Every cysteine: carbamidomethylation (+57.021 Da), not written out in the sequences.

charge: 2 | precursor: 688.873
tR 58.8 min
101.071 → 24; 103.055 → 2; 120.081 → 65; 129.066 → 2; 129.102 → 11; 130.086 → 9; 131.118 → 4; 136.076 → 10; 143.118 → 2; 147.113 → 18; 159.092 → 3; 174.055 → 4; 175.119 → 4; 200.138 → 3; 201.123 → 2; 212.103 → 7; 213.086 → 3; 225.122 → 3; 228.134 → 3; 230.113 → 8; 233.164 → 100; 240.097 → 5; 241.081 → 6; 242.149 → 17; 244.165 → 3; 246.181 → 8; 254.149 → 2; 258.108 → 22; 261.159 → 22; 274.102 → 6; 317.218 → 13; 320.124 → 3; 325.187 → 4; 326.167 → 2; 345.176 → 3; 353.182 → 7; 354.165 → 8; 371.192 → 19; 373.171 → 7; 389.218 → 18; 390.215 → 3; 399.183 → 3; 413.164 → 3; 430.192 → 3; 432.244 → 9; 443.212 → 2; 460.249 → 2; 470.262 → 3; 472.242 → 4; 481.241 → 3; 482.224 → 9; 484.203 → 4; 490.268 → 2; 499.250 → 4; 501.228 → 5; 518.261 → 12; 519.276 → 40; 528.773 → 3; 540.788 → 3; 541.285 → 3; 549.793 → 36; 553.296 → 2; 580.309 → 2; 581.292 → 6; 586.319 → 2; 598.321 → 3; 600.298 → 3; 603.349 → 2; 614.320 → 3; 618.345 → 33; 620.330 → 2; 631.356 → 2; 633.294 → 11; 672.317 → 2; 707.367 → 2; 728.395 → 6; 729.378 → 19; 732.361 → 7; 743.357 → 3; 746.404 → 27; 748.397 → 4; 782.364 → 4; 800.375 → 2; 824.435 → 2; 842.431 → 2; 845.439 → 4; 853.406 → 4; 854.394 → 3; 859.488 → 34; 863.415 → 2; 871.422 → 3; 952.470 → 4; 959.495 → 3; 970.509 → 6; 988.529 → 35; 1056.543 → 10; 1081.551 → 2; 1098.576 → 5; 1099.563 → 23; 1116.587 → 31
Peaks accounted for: y_1 +K = 147.113, y_2 +V = 246.181, y_3 +A = 317.218, y_4 +D = 432.244, y_5 +S = 519.276, y_6 +V = 618.345, y_7 +Q = 746.404, y_8 +L = 859.488, y_9 +E = 988.529, y_10 +Q = 1116.587, b_2 +FI = 261.159, b_3 +Q = 389.218, b_4 +E = 518.261, y_1-H2O = 129.102, y_1-NH3 = 130.086, y_7-H2O = 728.395, y_7-NH3 = 729.378, y_10-H2O = 1098.576, y_10-NH3 = 1099.563, y_10-H2O^2 = 549.793, b_5-NH3 = 614.320, a_2 = 233.164, a_4 = 490.268, internal QV-CO = 200.138, internal QV = 228.134, internal QE-CO = 230.113, internal QE-H2O = 240.097, internal IQ = 242.149, internal QE = 258.108, internal SDA = 274.102, internal IQE-H2O = 353.182, internal IQE = 371.192, internal VSDA = 373.171, internal QVSD = 430.192, internal ELQV = 470.262, internal QELQ = 499.250, imm. Q = 101.071, imm. F = 120.081
Best hit: FIQELQVSDAVK (0.99)
Molecular formula: C62H101N15O20
Calculated monoisotopic mass: 1375.7347 Da
Matched intensity: 76%
Bonds covered: 10 of 11
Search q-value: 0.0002
Organism: Segatella baroniae
Neutral mass: 1375.731 Da

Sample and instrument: Sample source (organism): Segatella baroniae B14. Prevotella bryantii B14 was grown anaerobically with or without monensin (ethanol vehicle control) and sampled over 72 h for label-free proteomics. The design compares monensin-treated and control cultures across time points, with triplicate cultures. Experimental condition: strain: B14; material: cells; medium: M2-B. Proteins were digested with trypsin. Acquisition: HCD on Q Exactive HF.